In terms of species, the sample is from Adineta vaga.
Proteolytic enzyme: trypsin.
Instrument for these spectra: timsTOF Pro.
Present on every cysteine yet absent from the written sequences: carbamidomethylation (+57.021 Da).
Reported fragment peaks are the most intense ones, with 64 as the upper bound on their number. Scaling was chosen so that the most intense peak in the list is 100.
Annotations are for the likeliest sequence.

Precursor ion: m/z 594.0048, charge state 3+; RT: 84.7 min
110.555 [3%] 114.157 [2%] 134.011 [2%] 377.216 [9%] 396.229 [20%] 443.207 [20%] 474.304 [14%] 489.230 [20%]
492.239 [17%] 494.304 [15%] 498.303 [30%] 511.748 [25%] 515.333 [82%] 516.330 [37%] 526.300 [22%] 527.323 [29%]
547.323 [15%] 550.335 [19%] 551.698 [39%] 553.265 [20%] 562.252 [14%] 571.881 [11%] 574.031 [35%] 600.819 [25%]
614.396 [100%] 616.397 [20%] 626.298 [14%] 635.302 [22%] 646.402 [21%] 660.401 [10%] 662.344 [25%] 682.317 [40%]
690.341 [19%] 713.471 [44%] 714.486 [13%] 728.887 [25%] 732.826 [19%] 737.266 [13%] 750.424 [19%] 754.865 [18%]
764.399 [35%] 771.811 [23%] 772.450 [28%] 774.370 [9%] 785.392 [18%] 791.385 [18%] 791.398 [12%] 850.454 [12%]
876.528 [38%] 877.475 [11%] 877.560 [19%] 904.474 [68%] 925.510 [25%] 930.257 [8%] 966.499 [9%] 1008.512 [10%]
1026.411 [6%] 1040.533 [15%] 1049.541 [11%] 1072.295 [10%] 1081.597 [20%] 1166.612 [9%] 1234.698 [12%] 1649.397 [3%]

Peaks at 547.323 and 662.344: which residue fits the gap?
A residue mass of 115.027, that of aspartate (D), matches the observed gap of 115.021.

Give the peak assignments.
614.396: y5; 713.471: y6 +V; 876.528: y7 +Y; 377.216: b3 +TKF; 547.323: b5 +GL; 662.344: b6 +D; 791.398: b7 +E; 904.474: b8 +I; 1166.612: b10 +YV; 774.370: b7-NH3; 1049.541: b9-H2O

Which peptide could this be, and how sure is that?
1. TKFGLDEIYVINLVR - high, 99%

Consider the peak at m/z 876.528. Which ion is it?
m/z 876.528 = y7; the last 7 residues (YVINLVR), charge 1+.

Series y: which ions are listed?
y5, y6 and y7.